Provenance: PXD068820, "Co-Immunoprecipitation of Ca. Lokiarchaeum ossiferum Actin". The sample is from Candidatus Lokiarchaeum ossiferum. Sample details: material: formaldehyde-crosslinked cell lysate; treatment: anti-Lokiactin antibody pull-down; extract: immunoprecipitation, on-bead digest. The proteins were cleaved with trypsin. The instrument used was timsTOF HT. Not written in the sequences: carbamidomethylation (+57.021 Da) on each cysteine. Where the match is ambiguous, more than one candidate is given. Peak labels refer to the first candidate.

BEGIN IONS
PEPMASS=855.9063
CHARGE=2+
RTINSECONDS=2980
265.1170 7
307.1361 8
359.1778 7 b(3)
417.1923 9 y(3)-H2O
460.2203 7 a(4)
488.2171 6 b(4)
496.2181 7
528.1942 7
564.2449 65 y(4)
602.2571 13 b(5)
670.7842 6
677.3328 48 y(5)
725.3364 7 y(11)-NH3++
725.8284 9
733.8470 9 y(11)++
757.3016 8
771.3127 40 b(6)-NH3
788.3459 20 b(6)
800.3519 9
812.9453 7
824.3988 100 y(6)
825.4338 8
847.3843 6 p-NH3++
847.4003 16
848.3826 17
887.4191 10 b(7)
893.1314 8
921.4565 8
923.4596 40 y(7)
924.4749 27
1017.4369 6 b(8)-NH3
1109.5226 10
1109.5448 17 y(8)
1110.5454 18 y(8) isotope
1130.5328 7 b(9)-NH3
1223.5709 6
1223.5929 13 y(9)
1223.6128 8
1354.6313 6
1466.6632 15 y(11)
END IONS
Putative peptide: IMNENWVFIEQCK, 0.99
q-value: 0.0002
Protein: Thermosome subunit alpha (NEF87_003649, A0ABY6HV21)